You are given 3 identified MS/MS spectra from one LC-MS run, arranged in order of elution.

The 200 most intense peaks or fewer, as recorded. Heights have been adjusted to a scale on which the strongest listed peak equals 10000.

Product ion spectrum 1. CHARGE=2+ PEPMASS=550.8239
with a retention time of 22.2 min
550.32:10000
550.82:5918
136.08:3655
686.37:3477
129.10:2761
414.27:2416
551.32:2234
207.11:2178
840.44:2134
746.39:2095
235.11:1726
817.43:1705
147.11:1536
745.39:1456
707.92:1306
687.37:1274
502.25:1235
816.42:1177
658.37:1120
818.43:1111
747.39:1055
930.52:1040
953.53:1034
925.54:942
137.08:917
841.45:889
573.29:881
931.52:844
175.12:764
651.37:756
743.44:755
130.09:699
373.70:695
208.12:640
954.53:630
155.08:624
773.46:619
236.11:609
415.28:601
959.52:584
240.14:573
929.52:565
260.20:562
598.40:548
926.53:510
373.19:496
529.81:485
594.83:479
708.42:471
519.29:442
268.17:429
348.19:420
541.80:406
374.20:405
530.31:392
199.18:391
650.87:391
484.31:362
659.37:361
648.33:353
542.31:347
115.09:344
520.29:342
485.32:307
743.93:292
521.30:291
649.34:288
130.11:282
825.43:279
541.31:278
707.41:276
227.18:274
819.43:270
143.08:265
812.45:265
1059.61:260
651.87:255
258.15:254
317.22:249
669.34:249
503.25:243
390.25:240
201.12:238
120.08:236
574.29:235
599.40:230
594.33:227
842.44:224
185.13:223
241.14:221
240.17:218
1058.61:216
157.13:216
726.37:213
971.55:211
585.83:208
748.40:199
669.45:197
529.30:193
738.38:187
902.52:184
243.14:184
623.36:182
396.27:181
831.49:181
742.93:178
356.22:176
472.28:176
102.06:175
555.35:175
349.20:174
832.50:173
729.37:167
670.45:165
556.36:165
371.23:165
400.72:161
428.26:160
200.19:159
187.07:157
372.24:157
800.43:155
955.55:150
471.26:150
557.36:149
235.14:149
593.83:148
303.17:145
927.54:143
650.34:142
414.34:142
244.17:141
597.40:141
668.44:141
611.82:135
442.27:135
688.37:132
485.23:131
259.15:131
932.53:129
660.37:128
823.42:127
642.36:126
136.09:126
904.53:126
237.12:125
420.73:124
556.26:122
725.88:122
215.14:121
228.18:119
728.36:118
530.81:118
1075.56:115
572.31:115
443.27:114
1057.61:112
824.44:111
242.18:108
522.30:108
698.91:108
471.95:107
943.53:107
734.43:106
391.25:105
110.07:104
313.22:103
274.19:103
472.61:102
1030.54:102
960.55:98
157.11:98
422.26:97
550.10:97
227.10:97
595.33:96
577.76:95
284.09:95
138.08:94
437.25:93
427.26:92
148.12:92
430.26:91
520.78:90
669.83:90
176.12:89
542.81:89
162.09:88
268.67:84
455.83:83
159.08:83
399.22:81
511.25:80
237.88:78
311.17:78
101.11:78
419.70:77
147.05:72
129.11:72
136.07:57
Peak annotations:
y1 +K 147.11
y2 +L 260.20
y3 +G 317.22
y4 +P 414.27
y6 +AL 598.40
y9 +VMD 943.53
b4 502.25
b5 +A 573.29
b6 +L 686.37
b8 +PG 840.44
b8^2 420.73
b9 +L 953.53
y1-18 129.10
y1-17 130.09
b5-17 556.26
b6-17 669.34
b8-17 823.42
a1 129.11
a6 658.37
a8 812.45
a9 925.54
prec-18^2 541.31
prec-17^2 541.80
prec^2 550.32
internal LPG 268.17
imm(K) 101.11
y1-18 M+1 130.11
y1 M+1 148.12
y4 M+1 415.28
b4 M+1 503.25
prec^2 M+1 550.82
prec^2 M+2 551.32
b5 M+1 574.29
y6 M+1 599.40
a6 M+1 659.37
a6 M+2 660.37
b6 M+1 687.37
b8 M+1 841.45
a9 M+1 926.53
a9 M+2 927.54
b9 M+1 954.53
Best match: RVMDALPGLK selected as M+1
Estimated confidence: firm, 99%
Theoretical neutral mass: 1098.6219 Da
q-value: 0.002
Protein match: D-isomer specific 2-hydroxyacid dehydrogenase family protein (DVU_0339, Q72F75)
Order taken from the database: V2-D4

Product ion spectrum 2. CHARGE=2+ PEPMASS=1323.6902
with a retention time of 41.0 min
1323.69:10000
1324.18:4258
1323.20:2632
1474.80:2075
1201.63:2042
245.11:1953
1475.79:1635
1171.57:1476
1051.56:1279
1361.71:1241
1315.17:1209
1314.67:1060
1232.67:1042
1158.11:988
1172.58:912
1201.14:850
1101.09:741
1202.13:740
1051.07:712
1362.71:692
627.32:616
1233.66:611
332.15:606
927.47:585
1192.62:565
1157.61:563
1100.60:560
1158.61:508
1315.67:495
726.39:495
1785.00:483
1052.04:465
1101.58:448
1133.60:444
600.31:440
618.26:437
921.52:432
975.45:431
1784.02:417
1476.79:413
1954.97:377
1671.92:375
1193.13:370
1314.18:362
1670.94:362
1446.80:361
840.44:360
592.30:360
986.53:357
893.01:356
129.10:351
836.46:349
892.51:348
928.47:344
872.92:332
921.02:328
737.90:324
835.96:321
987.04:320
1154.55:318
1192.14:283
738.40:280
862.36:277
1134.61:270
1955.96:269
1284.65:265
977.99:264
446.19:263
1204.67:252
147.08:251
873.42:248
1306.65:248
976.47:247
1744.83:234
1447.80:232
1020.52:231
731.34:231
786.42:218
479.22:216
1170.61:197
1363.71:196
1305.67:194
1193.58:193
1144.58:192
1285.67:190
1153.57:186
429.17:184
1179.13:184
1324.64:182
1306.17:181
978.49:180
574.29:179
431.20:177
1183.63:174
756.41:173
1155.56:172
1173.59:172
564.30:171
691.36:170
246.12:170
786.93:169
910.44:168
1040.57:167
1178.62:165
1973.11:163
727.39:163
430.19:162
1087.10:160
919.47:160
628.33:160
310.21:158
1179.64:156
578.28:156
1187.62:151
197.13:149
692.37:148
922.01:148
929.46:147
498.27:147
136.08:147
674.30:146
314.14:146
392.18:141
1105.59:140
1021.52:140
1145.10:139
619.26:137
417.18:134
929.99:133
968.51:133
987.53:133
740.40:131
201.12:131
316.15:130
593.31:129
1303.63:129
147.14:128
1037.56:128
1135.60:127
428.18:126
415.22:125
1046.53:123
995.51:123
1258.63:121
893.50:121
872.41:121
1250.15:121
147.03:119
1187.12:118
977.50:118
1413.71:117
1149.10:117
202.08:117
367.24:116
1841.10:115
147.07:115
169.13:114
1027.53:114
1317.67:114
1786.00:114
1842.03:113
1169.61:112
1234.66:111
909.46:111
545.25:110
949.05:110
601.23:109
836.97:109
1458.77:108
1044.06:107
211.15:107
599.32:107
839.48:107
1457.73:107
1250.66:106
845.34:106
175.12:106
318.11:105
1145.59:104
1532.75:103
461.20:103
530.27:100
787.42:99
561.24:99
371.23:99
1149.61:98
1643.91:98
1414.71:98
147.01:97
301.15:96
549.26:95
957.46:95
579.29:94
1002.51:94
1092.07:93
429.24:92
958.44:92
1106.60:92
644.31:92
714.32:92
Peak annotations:
y2 +PE 245.11
y3 +S 332.15
y4 +N 446.19
y5 +V 545.25
y6 +E 674.30
y8 +GM 862.36
y9 +L 975.45
y11 +PV 1171.57
y12 +L 1284.65
y13 +E 1413.71
b3 +KLE 371.23
b5 +ND 600.31
b6 +R 756.41
b7 +Y 919.47
b8 +T 1020.52
b9 +L 1133.60
b10 +V 1232.67
b11 +E 1361.71
b12 +L 1474.80
b12^2 737.90
b13^2 +P 786.42
b14 +V 1670.94
b14^2 835.96
b15 +L 1784.02
b15^2 892.51
b16^2 +G 921.02
b17^2 +M 986.53
b18^2 +E 1051.07
b19^2 +V 1100.60
b20^2 +N 1157.61
b21^2 +S 1201.14
y3-18 314.14
y4-18 428.18
y4-17 429.17
y8-17 845.34
y9-17 958.44
y11-18 1153.57
y11-17 1154.55
y21-18^2 1193.58
y22-18^2 1250.15
b8-18 1002.51
b19-17^2 1092.07
b20-17^2 1149.10
b21-18^2 1192.14
b21-17^2 1192.62
a10 1204.67
a12 1446.80
prec-18^2 1314.18
prec-17^2 1314.67
internal PV-28 169.13
internal PV 197.13
internal NS 202.08
internal LP 211.15
internal VNS 301.15
internal LPV 310.21
internal GME 318.11
internal PVLG 367.24
internal GMEV 417.18
internal EVNS 430.19
internal LGME 431.20
internal PVLGME 627.32
imm(Y) 136.08
y2 M+1 246.12
internal PVLGME M+1 628.33
b12^2 M+1 738.40
b14^2 M+1 836.46
b14^2 M+2 836.97
b15^2 M+1 893.01
b15^2 M+2 893.50
b16^2 M+1 921.52
b16^2 M+2 922.01
y9 M+1 976.47
b17^2 M+1 987.04
b8 M+1 1021.52
b9 M+1 1134.61
b20-17^2 M+1 1149.61
y11-17 M+1 1155.56
b20^2 M+1 1158.11
b20^2 M+2 1158.61
y11 M+1 1172.58
b21-17^2 M+1 1193.13
b21^2 M+1 1201.63
b21^2 M+2 1202.13
b10 M+1 1233.66
b10 M+2 1234.66
y22-18^2 M+1 1250.66
y12 M+1 1285.67
prec-17^2 M+1 1315.17
prec-17^2 M+2 1315.67
b11 M+1 1362.71
b11 M+2 1363.71
y13 M+1 1414.71
a12 M+1 1447.80
b12 M+1 1475.79
b12 M+2 1476.79
Best match: KLENDRYTLVELPVLGMEVNSPE selected as M+1
Estimated confidence: firm, 99%
Theoretical neutral mass: 2644.3418 Da
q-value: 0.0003
Protein match: Uncharacterized protein MMP0618 (MMP0618, P0CW49)
Order taken from the database: K1-E3, N4-D5, P22-E23

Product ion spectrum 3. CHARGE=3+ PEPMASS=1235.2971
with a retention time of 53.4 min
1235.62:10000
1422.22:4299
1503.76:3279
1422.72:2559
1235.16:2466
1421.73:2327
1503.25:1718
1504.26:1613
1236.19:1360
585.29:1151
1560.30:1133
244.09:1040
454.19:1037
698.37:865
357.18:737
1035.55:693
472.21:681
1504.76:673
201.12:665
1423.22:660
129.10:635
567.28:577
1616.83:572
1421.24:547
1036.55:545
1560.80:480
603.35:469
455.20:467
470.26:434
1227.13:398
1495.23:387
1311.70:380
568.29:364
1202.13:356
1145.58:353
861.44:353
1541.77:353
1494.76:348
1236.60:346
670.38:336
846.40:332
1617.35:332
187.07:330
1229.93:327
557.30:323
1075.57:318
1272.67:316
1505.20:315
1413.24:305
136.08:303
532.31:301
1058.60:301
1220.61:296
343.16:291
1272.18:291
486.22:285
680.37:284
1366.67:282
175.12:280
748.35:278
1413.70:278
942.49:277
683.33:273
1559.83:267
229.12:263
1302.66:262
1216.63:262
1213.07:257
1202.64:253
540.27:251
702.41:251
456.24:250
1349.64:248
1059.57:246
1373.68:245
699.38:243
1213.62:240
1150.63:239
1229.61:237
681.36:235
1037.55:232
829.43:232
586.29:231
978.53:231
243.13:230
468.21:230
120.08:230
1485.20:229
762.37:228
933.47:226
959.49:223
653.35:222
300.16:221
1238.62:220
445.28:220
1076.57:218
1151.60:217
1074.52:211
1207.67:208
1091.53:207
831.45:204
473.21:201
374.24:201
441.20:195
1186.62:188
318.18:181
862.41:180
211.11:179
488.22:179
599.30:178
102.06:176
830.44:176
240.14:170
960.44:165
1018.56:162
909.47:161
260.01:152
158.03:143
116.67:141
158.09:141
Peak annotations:
y3 +NLK 374.24
y4 +A 445.28
y5 +S 532.31
y6 +A 603.35
y7 +V 702.41
y8 +E 831.45
y9 +F 978.53
y10 +G 1035.55
y12 +YL 1311.70
y14 +N(+0.98)D 1541.77
y17^2 +DKV 942.49
y25^2 1421.73
y26^2 +Y 1503.25
b2 +EV 229.12
b4 +GG 343.16
b5 +E 472.21
b6 +L 585.29
b7 +I 698.37
b8 +Y 861.44
b11 +PEV 1186.62
y1-18 129.10
y14-18^2 762.37
y17-18^2 933.47
y26-17^2 1494.76
b2-18 211.11
b5-18 454.19
b6-18 567.28
b7-18 680.37
a1 102.06
a2 201.12
a6 557.30
a7 670.38
internal GE 187.07
internal EL 243.13
internal GGE 244.09
internal GEL 300.16
internal GGEL 357.18
internal PEVD 441.20
internal PEVDLE 683.33
imm(F) 120.08
imm(Y) 136.08
b5-18 M+1 455.20
b5 M+1 473.21
b6-18 M+1 568.29
b6 M+1 586.29
y10 M+1 1036.55
y10 M+2 1037.55
y25^2 M+1 1422.22
y25^2 M+2 1422.72
y25^2 M+3 1423.22
y26^2 M+1 1503.76
y26^2 M+2 1504.26
y26^2 M+3 1504.76
Best match: EVGGELIYPEVDLEYIDKVN(+0.98)DYLGFEVASANLK selected as M+1
Estimated confidence: good, 85%
Theoretical neutral mass: 3701.8240 Da
Protein match: 2-hydroxyglutaryl-CoA dehydratase (Component A) related protein (MMP0608, Q6LZL6)
Order taken from the database: E1-V2, P9-V11, D12-I16, D17-V19, N20-D21, Y22-L23, N31-K33

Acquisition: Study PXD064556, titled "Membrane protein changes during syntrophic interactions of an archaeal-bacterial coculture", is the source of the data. Species listed for the study: Nitratidesulfovibrio vulgaris str. Hildenborough and Methanococcus maripaludis S2. Digestion was done with trypsin. Acquired on Orbitrap Exploris 480 with HCD.